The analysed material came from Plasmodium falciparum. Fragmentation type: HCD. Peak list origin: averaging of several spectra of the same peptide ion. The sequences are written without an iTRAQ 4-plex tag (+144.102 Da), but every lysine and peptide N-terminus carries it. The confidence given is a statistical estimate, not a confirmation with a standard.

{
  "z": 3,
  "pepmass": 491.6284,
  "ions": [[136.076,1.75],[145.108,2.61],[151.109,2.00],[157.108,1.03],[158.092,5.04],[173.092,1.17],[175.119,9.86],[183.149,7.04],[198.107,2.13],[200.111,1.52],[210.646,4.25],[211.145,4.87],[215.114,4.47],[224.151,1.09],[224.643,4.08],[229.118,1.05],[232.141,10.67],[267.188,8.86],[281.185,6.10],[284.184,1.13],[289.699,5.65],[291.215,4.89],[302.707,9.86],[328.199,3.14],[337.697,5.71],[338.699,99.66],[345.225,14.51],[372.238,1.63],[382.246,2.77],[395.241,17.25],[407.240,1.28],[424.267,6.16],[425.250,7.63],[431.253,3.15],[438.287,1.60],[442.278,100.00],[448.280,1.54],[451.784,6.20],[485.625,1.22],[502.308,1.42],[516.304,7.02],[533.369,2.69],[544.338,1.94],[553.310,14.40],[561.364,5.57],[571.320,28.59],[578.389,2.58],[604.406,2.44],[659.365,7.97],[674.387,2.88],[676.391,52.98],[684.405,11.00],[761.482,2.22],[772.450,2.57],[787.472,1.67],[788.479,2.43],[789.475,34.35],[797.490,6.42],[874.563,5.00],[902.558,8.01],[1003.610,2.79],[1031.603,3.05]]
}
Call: RFLDLLEPLGR
Conf.: 99%
Could also be: none
Modifications: only the fixed ones
Elemental formula: C65[13C]3H113N18[15N]O17
Monoisotopic mass: 1471.8633 Da
Intensity explained: 88%
Bond coverage: 10 of 10
Assignments: 175.119 is y(1), 232.141 is y(2), 345.225 is y(3), 442.278 is y(4), 571.320 is y(5), 684.405 is y(6), 797.490 is y(7), 151.109 is b(1)++, 448.280 is b(2), 224.643 is b(2)++, 561.364 is b(3), 281.185 is b(3)++, 676.391 is b(4), 338.699 is b(4)++, 789.475 is b(5), 395.241 is b(5)++, 902.558 is b(6), 451.784 is b(6)++, 1031.603 is b(7), 516.304 is b(7)++, 157.108 is y(1)-H2O, 158.092 is y(1)-NH3, 215.114 is y(2)-NH3, 328.199 is y(3)-NH3, 424.267 is y(4)-H2O, 425.250 is y(4)-NH3, 553.310 is y(5)-H2O, 431.253 is b(2)-NH3, 544.338 is b(3)-NH3, 659.365 is b(4)-NH3, 772.450 is b(5)-NH3, 533.369 is a(3), 761.482 is a(5), 874.563 is a(6), 1003.610 is a(7), 485.625 is precursor-H2O+++, 183.149 is int(PL-CO), 211.145 is int(PL), 229.118 is int(LD), 145.108 is cleaved tag